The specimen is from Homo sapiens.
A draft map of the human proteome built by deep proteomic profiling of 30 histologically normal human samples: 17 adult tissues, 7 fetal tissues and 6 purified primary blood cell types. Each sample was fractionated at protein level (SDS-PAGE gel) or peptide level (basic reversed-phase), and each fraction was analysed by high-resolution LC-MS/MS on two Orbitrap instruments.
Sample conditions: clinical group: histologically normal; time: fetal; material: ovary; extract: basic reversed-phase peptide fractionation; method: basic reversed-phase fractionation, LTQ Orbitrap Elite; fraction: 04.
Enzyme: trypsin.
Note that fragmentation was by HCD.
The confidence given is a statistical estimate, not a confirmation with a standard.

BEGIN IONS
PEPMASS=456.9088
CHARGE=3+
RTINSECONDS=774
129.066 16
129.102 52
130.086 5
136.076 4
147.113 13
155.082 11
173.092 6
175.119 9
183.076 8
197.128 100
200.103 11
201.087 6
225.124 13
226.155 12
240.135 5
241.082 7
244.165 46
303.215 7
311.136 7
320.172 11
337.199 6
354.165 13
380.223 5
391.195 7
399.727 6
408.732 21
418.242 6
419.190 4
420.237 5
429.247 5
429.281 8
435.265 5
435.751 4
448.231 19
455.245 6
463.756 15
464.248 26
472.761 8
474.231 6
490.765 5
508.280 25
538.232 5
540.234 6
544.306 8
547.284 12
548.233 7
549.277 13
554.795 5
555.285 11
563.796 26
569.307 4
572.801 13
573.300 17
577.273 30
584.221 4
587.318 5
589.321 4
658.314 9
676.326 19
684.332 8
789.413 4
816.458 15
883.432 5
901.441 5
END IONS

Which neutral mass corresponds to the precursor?
A neutral mass of 1367.705 Da follows from (m/z − 1.00728) × 3.

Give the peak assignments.
147.113 = y1 +K; 244.165 = y2 +P; 429.281 = y4 +GK; 544.306 = y5 +D; 380.223 = y7^2 +SK; 816.458 = y8 +G; 408.732 = y8^2; 472.761 = y9^2 +Q; 508.280 = y10^2 +A; 572.801 = y11^2 +E; 225.124 = b2 +[Gln->pyro-Glu]-QI; 354.165 = b3 +E; 129.102 = y1-18; 130.086 = y1-17; 226.155 = y2-18; 399.727 = y8-18^2; 463.756 = y9-18^2; 464.248 = y9-17^2; 563.796 = y11-18^2; 197.128 = a2; 173.092 = internal EA-28; 183.076 = internal EA-18; 200.103 = internal AQ; 201.087 = internal EA; 429.247 = internal KDGK; 573.300 = y11^2 M+1

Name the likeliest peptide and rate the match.
[Gln->pyro-Glu]-QIEAQGSKDGKPK
Probability correct: 0.99

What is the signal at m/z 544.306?
The ion at m/z 544.306 is y5, corresponding to the last 5 residues (DGKPK), charge 1+.

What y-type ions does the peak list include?
y1, y2, y4, y5, y7, y8, y9, y10 and y11.

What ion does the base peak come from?
m/z 197.128 is labelled a2, which refers to the first 2 residues (QI), charge 1+, minus CO.